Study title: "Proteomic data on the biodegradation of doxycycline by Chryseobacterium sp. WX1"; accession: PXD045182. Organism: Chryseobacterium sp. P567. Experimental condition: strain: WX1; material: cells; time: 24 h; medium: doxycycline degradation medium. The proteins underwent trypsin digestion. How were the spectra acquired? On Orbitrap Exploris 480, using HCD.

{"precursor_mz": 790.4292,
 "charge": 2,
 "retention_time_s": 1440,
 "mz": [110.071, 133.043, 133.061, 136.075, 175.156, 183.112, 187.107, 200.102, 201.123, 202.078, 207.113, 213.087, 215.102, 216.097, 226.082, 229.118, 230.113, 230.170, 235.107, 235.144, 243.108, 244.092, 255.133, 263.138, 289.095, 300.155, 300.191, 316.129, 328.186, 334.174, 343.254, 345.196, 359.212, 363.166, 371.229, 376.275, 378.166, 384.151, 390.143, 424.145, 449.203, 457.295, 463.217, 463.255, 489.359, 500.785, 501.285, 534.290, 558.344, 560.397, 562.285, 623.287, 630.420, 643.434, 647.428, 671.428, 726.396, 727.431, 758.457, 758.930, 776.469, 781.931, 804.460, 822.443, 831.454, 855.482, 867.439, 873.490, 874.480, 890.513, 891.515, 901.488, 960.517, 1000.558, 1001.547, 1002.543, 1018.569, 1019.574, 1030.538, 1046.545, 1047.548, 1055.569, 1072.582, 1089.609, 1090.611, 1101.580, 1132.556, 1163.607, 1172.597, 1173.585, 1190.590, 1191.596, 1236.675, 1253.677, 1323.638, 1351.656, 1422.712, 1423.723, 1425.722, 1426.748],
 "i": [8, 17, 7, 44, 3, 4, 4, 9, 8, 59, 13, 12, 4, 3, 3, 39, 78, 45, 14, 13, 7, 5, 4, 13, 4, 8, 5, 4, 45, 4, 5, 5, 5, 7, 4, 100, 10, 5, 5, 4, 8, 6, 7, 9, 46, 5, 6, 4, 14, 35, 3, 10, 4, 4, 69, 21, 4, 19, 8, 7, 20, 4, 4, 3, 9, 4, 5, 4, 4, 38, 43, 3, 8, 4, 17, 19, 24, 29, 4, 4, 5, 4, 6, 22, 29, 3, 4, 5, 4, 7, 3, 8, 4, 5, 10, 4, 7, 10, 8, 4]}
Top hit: LDVYAQNESAIK(+229.16)
P(correct): 99%
Modifications: a TMT 6/10/11-plex tag on K12
Elemental formula: C67[13C]4H115N16[15N]O23
Calculated monoisotopic mass: 1578.8456 Da
Explained intensity: 63%
Bond coverage: 10 of 11
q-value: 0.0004
Source protein: GNAT family N-acetyltransferase (EU348_01385, A0A411DHX5)
Neutral mass: 1578.844 Da
Stretches of unproven order: L1-D2
Labelled peaks: 136.08 [Y immonium], 187.11 [int(DV-CO)], 200.10 [int(AQ)], 201.12 [a2], 207.11 [int(YA-CO)], 215.10 [int(DV)], 216.10 [int(NE-CO)], 226.08 [int(NE-H2O)], 229.12 [b2], 230.17 [tag ion], 235.11 [int(YA)], 235.14 [int(VY-CO)], 243.11 [int(QN)], 244.09 [int(NE)], 263.14 [int(VY)], 300.19 [a3], 328.19 [b3], 334.17 [int(VYA)], 363.17 [int(YAQ)], 376.28 [y1], 378.17 [int(DVY)], 449.20 [int(DVYA)], 489.36 [y2], 500.79 [y7-H2O^2], 501.29 [y7-H2O^2 isotope], 534.29 [a5], 560.40 [y3], 562.29 [b5], 647.43 [y4], 758.46 [y5-H2O], 776.47 [y5], 873.49 [y6-NH3], 890.51 [y6], 891.52 [y6 isotope], 1000.56 [y7-H2O], 1001.55 [y7-NH3], 1002.54 [y7-NH3 isotope], 1018.57 [y7], 1019.57 [y7 isotope], 1072.58 [y8-NH3], 1089.61 [y8], 1090.61 [y8 isotope]